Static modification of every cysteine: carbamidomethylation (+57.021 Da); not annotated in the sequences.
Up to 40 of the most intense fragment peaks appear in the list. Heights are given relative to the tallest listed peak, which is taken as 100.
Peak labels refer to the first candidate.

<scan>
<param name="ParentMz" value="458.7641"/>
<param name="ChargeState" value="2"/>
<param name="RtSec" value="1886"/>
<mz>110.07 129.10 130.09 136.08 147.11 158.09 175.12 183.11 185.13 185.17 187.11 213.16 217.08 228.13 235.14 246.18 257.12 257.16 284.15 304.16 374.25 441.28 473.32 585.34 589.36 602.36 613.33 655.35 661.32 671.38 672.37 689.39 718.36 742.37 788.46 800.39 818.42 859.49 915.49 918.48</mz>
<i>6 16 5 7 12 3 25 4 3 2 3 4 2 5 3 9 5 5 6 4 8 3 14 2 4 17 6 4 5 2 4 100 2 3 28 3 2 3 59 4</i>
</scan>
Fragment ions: y1 +R 175.12, y3 +AK 374.25, y4 +V 473.32, y5 +E 602.36, y6 +S 689.39, y7 +V 788.46, b3 +GAV 228.13, y1-NH3 158.09, y5-NH3 585.34, y6-H2O 671.38, y6-NH3 672.37, internal VS 187.11, internal SE 217.08
First choice: GAVSEVAKR (0.99)
Calculated mass: 915.5138 Da; Order not shown by the fragments: G1-A2, A7-K8

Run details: Proteolysis: trypsin. The measurements were made on Orbitrap Exploris 480.